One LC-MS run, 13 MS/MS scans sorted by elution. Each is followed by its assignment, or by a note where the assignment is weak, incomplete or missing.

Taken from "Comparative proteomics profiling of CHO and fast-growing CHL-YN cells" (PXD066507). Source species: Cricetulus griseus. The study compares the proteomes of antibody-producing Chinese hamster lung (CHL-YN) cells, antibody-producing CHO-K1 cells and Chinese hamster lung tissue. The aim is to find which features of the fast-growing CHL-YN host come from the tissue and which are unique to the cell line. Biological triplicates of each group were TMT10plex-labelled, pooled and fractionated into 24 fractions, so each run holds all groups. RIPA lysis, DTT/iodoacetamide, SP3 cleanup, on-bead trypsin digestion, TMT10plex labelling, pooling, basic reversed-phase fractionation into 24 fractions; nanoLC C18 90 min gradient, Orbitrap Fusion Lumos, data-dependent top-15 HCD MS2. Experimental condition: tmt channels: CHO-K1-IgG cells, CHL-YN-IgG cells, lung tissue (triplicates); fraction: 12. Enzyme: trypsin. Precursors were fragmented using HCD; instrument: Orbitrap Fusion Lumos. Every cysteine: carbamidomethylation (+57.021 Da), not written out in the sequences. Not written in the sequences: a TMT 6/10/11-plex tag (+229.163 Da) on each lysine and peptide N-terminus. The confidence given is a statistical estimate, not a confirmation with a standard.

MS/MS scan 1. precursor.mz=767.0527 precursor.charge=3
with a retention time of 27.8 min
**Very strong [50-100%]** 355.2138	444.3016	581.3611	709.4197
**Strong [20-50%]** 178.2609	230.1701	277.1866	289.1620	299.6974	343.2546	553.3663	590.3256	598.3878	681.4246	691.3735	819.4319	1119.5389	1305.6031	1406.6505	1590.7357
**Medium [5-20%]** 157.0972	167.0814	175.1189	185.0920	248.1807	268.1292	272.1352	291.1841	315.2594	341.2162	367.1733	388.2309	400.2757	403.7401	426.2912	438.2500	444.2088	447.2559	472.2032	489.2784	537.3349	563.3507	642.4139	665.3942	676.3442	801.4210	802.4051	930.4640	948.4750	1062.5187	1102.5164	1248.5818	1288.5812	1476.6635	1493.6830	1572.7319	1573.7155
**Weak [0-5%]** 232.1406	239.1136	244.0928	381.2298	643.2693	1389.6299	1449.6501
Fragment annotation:
157.0972: int(VG)
167.0814: int(PS-18)
175.1189: y1
185.0920: int(PS)
230.1701: cleaved tag
232.1406: y2
239.1136: int(TH)
244.0928: int(NE)
272.1352: y3-17
289.1620: y3
291.1841: b3^2
315.2594: a1
343.2546: b1
355.2138: b4^2
367.1733: int(THQ)
388.2309: y4
403.7401: b5^2
426.2912: b2-18
438.2500: b6-18^2
444.3016: b2
447.2559: b6^2
472.2032: int(PSTGE)
489.2784: y5
553.3663: a3
563.3507: b3-18
581.3611: b3
590.3256: y6
676.3442: b11^2
681.4246: a4
691.3735: y7
709.4197: b4
801.4210: y8-18
802.4051: y8-17
819.4319: y8
930.4640: y9-18
948.4750: y9
1062.5187: y10
1102.5164: y11-17
1119.5389: y11
1248.5818: y12
1288.5812: y13-17
1305.6031: y13
1389.6299: y14-17
1406.6505: y14
1476.6635: y15-17
1493.6830: y15
1572.7319: y16-18
1573.7155: y16-17
1590.7357: y16
Likeliest peptide: ITHQPSTGEGNEQTTTVGGR 99%

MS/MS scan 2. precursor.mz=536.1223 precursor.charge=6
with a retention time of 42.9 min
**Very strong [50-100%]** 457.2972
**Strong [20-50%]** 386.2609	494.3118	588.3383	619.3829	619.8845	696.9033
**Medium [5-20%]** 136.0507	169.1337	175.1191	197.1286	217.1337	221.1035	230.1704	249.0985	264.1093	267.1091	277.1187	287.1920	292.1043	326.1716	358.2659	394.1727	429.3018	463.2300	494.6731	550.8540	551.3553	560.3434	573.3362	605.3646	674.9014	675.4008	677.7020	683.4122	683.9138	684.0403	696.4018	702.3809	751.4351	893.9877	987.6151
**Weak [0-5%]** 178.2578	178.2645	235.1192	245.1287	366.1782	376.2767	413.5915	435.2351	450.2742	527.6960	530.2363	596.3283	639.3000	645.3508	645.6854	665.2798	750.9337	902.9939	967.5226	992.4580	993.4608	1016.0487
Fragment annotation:
169.1337: int(PV-28)
175.1191: y1
197.1286: int(PV)
217.1337: int(PF-28)
230.1704: cleaved tag
245.1287: int(PF)
287.1920: b1
326.1716: int(PVE)
358.2659: a2
386.2609: b2
429.3018: a3
457.2972: b3
494.3118: y7^2
530.2363: int(PFGGGN)
550.8540: y8^2
551.3553: y8^2 M+1
560.3434: a4
573.3362: y5
588.3383: b4
619.3829: y9^2
619.8845: y9^2 M+1
645.6854: y16^3
674.9014: y10-17^2
675.4008: y10-17^2 M+1
683.4122: y10^2
683.9138: y10^2 M+1
702.3809: b5
987.6151: y7
Likeliest peptide: GVAMNPVEH[Oxidation]PFGGGNHQHIGKPSTIR 30%; or GVAMNPVEHPFGGGNH[Oxidation]QHIGKPSTIR 30%; or GVAM[Oxidation]NPVEHPFGGGNHQHIGKPSTIR 10%; or GVAMNP[Oxidation]VEHPFGGGNHQHIGKPSTIR 10%
The doubt is over which residue is modified.

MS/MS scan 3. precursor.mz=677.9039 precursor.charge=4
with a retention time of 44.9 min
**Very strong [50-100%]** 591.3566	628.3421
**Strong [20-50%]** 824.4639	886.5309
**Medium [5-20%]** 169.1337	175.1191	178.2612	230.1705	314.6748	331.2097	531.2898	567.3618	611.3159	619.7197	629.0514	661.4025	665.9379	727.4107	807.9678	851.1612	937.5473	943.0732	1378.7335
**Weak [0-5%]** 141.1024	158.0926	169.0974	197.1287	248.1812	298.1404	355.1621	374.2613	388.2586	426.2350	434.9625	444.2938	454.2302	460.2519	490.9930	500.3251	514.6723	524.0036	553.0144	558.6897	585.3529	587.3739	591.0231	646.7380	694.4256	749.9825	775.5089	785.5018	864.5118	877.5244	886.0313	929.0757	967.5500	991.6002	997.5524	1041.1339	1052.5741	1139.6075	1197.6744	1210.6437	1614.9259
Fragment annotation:
141.1024: int(PA-28)
158.0926: y1-17
169.0974: int(PA)
169.1337: int(PV-28)
175.1191: y1
197.1287: int(PV)
230.1705: cleaved tag
298.1404: int(PAE)
314.6748: y6^2
331.2097: y3
355.1621: int(PAEG)
388.2586: b3^2
444.2938: b6^3
454.2302: int(PAEGV)
460.2519: y4
500.3251: b8^3
524.0036: b9^3
531.2898: y5
553.0144: b10^3
591.3566: b11^3
611.3159: y6-17
628.3421: y6
629.0514: b12^3
661.4025: b13^3
665.9379: b6^2
694.4256: b14^3
727.4107: y7
749.9825: b8^2
775.5089: b3
785.5018: b9^2
824.4639: y8
877.5244: b11-18^2
886.5309: b11^2
937.5473: y9
943.0732: b12^2
967.5500: y17^2
991.6002: b13^2
1041.1339: b14^2
1052.5741: y10
1139.6075: y11
1210.6437: y12
1378.7335: y14
Likeliest peptide: TSKPTKPAASDLPVPAEGVR 99%

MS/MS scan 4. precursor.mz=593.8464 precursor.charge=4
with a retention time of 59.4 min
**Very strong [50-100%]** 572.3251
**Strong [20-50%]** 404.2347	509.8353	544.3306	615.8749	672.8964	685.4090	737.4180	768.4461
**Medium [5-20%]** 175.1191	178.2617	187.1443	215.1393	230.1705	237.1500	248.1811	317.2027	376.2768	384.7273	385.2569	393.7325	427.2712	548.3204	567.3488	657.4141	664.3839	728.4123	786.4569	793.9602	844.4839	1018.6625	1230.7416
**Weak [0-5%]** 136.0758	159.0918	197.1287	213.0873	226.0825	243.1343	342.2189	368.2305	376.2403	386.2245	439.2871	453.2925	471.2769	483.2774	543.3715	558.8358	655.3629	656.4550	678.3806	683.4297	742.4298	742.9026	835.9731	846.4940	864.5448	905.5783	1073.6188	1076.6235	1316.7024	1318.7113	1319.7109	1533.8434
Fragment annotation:
136.0758: Imm-Y
175.1191: y1
187.1443: int(IT-28)
197.1287: int(IT-18)
213.0873: int(PD)
215.1393: int(IT)
230.1705: cleaved tag
243.1343: int(LE)
317.2027: b1
368.2305: y3-17
376.2403: a2
385.2569: y3
386.2245: b2-18
404.2347: b2
453.2925: y5^2
483.2774: b3-18
509.8353: y6^2
544.3306: a4
548.3204: y4
558.8358: y7-17^2
567.3488: y7^2
572.3251: b4
615.8749: y8^2
657.4141: a5
664.3839: y9-17^2
672.8964: y9^2
683.4297: int(PDIK)
685.4090: b5
728.4123: y10-18^2
737.4180: y10^2
768.4461: b6-18
786.4569: b6
793.9602: y11^2
835.9731: y12-17^2
844.4839: y12^2
846.4940: int(PDIKY)
905.5783: y5
1018.6625: y6
1230.7416: y8
Likeliest peptide: SSPAITLENPDIKYPLR 99%

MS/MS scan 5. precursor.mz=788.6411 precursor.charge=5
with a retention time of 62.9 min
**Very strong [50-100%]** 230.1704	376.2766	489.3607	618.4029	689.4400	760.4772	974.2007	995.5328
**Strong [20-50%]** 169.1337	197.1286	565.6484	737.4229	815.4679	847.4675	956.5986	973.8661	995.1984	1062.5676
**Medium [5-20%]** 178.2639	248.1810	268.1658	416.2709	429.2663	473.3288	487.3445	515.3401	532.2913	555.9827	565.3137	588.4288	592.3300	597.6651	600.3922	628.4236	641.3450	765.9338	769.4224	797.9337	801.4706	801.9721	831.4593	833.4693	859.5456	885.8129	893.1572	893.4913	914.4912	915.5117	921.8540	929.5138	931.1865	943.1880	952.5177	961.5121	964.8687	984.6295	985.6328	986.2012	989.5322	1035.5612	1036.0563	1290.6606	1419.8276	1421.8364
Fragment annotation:
169.1337: int(VP-28)
197.1286: int(VP)
230.1704: cleaved tag
268.1658: int(PVA)
376.2766: y1
416.2709: b2
487.3445: a3
489.3607: y2
515.3401: b3
532.2913: b13^3
565.3137: b14^3
565.6484: b14^3 M+1
597.6651: b15^3
600.3922: y3-18
618.4029: y3
628.4236: b4
641.3450: b16^3
689.4400: y4
760.4772: y5
769.4224: b12^2
797.9337: b13^2
847.4675: b14^2
859.5456: y6
914.4912: b21^3
943.1880: y22^3
952.5177: b16-18^2
956.5986: y7
961.5121: b16^2
995.1984: b23^3
995.5328: b23^3 M+1
Likeliest peptide: SVVLM[Oxidation]SHLGRPDGVPMPDKYSLEPVAAELK 99%

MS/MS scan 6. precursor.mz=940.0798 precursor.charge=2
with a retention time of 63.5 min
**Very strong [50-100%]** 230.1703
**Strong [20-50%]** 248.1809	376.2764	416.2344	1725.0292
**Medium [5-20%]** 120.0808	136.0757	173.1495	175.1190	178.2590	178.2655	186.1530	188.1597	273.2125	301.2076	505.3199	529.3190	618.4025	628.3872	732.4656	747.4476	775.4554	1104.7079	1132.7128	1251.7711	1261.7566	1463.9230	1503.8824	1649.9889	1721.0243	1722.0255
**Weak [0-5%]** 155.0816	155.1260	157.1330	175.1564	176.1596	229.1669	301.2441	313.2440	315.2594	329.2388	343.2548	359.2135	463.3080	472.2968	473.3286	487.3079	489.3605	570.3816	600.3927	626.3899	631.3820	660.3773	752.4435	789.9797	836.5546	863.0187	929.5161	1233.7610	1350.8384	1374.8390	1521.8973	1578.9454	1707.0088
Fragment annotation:
120.0808: Imm-F
230.1703: cleaved tag
273.2125: a1
301.2076: b1
376.2764: y1
416.2344: b2
487.3079: y2-18
505.3199: y2
529.3190: b3
600.3927: y3-18
618.4025: y3
626.3899: y6^2
628.3872: b4
631.3820: b7^2
732.4656: y8^2
747.4476: y4
752.4435: b9^2
775.4554: b5
789.9797: y9^2
1104.7079: y5
1132.7128: b6
1233.7610: y6-18
1251.7711: y6
1261.7566: b7
1350.8384: y7
1374.8390: b8
1463.9230: y8
1503.8824: b9
1578.9454: y9
Likeliest peptide: ADLVFKEIEK 99%

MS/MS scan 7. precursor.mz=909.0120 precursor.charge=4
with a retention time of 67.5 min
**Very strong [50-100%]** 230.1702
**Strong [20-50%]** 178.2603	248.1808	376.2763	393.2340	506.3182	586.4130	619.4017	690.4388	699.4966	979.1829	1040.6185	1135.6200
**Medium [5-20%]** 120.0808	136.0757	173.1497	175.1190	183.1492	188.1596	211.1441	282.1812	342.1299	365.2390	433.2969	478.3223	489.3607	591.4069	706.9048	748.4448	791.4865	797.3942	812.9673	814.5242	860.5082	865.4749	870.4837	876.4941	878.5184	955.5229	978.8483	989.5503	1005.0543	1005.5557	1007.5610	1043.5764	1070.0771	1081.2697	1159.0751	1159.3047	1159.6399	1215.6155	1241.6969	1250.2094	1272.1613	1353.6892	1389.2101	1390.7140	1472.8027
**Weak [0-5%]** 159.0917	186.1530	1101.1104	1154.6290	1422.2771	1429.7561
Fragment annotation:
136.0757: Imm-Y
159.0917: Imm-W
183.1492: int(PI-28)
211.1441: int(PI)
230.1702: cleaved tag
282.1812: int(PIA)
342.1299: int(PED)
365.2390: a1
376.2763: y1
393.2340: b1
478.3223: a2
489.3607: y2
506.3182: b2
586.4130: y3
591.4069: a3
619.4017: b3
690.4388: b4
699.4966: y4
748.4448: y10^2
791.4865: b5
812.9673: y11^2
814.5242: y5
860.5082: b6-18
870.4837: y12^2
878.5184: b6
978.8483: b23^3
989.5503: b7-18
1005.0543: b16^2
1005.5557: y24^3
1007.5610: b7
1040.6185: y7
1135.6200: b8
Likeliest peptide: YLIATSEQPIAALHRDEWLRPEDLPIK 99%

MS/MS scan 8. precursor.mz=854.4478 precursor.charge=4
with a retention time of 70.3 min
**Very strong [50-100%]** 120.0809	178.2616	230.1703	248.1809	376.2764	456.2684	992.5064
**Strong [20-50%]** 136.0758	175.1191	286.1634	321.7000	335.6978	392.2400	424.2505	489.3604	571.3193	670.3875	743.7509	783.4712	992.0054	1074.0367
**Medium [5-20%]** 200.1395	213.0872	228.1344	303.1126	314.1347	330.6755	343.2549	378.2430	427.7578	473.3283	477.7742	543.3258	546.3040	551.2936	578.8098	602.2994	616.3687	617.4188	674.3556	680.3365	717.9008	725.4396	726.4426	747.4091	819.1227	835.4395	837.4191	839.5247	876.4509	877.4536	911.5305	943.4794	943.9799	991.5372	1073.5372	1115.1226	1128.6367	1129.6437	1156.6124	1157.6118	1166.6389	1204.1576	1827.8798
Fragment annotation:
120.0809: Imm-F
136.0758: Imm-Y
175.1191: y1
200.1395: int(NI-28)
228.1344: int(NI)
230.1703: cleaved tag
286.1634: b3^2
303.1126: int(GMN)
314.1347: int(PSE)
335.6978: b4^2
392.2400: b5^2
424.2505: b2
427.7578: b6^2
456.2684: b7^2
543.3258: a3
551.2936: y4
571.3193: b3
578.8098: b9^2
670.3875: b4
680.3365: y5
783.4712: b5
835.4395: y11^2
911.5305: b7
943.4794: y13^2
943.9799: y13^2 M+1
992.0054: y14^2
992.5064: y14^2 M+1
1073.5372: y15^2
1074.0367: y15^2 M+1
1156.6124: b9
1157.6118: b9 M+1
1166.6389: y7
Likeliest peptide: GHFVLAGMNIYPSEFENIKEEYNVR 99%

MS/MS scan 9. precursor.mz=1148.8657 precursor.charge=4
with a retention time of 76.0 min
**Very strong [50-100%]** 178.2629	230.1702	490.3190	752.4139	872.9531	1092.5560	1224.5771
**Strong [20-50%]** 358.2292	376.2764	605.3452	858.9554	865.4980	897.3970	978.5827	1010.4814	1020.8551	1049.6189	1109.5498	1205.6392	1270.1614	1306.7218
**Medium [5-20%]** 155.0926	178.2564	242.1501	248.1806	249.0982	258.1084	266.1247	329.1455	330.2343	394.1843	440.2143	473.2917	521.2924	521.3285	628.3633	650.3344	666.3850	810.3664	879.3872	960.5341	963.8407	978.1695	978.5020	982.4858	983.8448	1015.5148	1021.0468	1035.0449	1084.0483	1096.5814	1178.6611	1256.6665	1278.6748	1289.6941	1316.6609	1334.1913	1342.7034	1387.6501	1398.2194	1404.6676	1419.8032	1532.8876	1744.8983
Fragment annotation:
230.1702: cleaved tag
242.1501: int(QL)
258.1084: int(EQ)
266.1247: int(QH)
329.1455: int(QEA)
330.2343: a1
358.2292: b1
376.2764: y1
394.1843: int(QQH)
440.2143: int(PNLD)
473.2917: y2-17
490.3190: y2
521.2924: b2
521.3285: int(YK)
605.3452: y3
650.3344: b3
666.3850: int(PNLDLL)
752.4139: y4
810.3664: b4
865.4980: y5
872.9531: b10^2
879.3872: b5-18
897.3970: b5
978.1695: b20^3
978.5020: b12^2
978.5827: y6
982.4858: a6
1010.4814: b6
1020.8551: b21^3
1035.0449: b13^2
1049.6189: y7
1084.0483: b14-17^2
1092.5560: b14^2
1109.5498: b7
1178.6611: y8
1205.6392: b16^2
1224.5771: b8
1270.1614: b17^2
1289.6941: y9-17
1306.7218: y9
1334.1913: b18^2
1387.6501: b9
1398.2194: b19^2
1419.8032: y10
1532.8876: y11
1744.8983: b10
Likeliest peptide: QYECSIVDYKPNLDLLEQQHQLIQEALIFDNK 99%

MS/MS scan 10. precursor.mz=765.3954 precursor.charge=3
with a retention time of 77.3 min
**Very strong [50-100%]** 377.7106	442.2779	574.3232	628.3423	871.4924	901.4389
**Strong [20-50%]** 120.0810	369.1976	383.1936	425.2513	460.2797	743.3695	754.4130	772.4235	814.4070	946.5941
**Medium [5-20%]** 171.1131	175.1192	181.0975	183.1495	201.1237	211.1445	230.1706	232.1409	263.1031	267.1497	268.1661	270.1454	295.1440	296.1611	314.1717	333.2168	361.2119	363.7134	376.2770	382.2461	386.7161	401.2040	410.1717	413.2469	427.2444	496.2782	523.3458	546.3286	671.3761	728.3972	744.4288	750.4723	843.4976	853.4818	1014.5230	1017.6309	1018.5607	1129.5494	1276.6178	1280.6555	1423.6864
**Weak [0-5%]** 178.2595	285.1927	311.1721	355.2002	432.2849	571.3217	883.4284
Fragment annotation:
120.0810: Imm-F
171.1131: int(LG)
175.1192: y1
183.1495: int(PL-28)
201.1237: int(TV)
211.1445: int(PL)
230.1706: cleaved tag
232.1409: y2
263.1031: int(FD)
267.1497: int(FF-28)
268.1661: int(PLG)
295.1440: int(FF)
311.1721: int(VNP)
333.2168: a1
361.2119: b1
410.1717: int(FFD)
425.2513: y4-17
432.2849: a2
442.2779: y4
460.2797: b2
546.3286: a3
571.3217: y5
574.3232: b3
628.3423: y6
671.3761: b4
743.3695: y7
744.4288: a5
754.4130: b5-18
772.4235: b5
814.4070: y8
843.4976: a6
853.4818: b6-18
871.4924: b6
883.4284: y9-18
901.4389: y9
1014.5230: y10
1018.5607: b7
1129.5494: y11
1276.6178: y12
1280.6555: b9
1423.6864: y13
Likeliest peptide: MVNPTVFFDISADGEPLGR 99%

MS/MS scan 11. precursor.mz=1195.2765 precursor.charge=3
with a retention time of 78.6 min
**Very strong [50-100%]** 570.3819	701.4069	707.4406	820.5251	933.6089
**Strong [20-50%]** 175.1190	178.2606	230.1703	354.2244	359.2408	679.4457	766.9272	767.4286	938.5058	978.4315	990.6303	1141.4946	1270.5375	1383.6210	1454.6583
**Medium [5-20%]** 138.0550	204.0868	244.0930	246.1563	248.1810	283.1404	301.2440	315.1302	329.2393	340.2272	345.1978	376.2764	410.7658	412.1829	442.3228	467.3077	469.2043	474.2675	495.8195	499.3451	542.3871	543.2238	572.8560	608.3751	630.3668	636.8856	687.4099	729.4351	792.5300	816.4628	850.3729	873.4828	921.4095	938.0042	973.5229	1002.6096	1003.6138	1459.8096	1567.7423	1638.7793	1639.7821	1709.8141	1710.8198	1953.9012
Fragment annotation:
175.1190: y1
230.1703: cleaved tag
244.0930: int(NE)
246.1563: y2
283.1404: int(GPGA)
301.2440: a1
315.1302: int(NEA)
329.2393: b1
354.2244: b5^2
359.2408: y3
410.7658: b6^2
412.1829: int(PGAGE)
442.3228: b2
467.3077: b7^2
474.2675: y4
495.8195: b8^2
499.3451: b3
542.3871: a4
543.2238: int(PGAGEM)
570.3819: b4
572.8560: b10^2
608.3751: b11^2
636.8856: b12^2
679.4457: a5
701.4069: b13^2
707.4406: b5
766.9272: b14^2
767.4286: b14^2 M+1
792.5300: a6
816.4628: b15^2
820.5251: b6
850.3729: y7
873.4828: b16^2
921.4095: y8
933.6089: b7
938.0042: b17^2
938.5058: b17^2 M+1
973.5229: b18^2
978.4315: y9
990.6303: b8
1141.4946: y10
1270.5375: y11
1383.6210: y12
1454.6583: y13
1567.7423: y14
1638.7793: y15
1639.7821: y15 M+1
1709.8141: y16
1710.8198: y16 M+1
Likeliest peptide: VLGAHILGPGAGEMVNEAALALEYGASCEDIAR 99%

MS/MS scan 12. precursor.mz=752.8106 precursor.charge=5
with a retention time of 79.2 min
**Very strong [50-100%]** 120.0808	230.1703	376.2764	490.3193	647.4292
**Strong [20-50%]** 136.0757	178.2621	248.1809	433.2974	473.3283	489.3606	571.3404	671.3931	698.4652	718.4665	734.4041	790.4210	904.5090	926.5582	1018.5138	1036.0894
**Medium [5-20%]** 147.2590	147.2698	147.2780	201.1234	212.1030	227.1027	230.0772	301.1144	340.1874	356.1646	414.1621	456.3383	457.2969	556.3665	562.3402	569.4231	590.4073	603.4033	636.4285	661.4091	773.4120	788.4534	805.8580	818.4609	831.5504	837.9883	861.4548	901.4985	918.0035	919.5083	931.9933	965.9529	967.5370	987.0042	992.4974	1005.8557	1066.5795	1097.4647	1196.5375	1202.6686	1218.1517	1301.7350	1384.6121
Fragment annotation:
120.0808: Imm-F
230.1703: cleaved tag
376.2764: y1
433.2974: y2
457.2969: b2
490.3193: y3
556.3665: b3
603.4033: y4
671.3931: b4
790.4210: y14-17^2
818.4609: b5
901.4985: b6-18
919.5083: b6
1005.8557: b25^3
1066.5795: b7
1218.1517: b20^2
Likeliest peptide: NLVDFTFVENVVHGHILAAEHLSQDAALGGK 90%

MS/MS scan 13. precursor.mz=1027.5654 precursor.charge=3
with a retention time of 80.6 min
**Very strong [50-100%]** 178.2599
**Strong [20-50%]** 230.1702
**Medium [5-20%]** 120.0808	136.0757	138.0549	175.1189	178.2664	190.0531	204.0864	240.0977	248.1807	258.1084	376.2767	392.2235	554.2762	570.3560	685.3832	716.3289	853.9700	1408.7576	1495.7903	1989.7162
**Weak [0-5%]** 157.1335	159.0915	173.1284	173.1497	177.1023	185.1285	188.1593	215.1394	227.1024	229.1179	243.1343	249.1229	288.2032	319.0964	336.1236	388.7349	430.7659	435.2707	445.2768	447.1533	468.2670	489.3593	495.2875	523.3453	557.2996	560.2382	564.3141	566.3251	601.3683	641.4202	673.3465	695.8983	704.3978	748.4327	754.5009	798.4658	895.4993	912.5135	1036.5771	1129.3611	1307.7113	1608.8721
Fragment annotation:
120.0808: Imm-F
136.0757: Imm-Y
159.0915: Imm-W
175.1189: y1
230.1702: cleaved tag
288.2032: y2
388.7349: b6^2
445.2768: b7^2
495.2875: b3
566.3251: b4
695.8983: b11-18^2
1608.8721: b13
Likeliest peptide: GHAAPILYAVWAEAGFLPETELLNLR 60%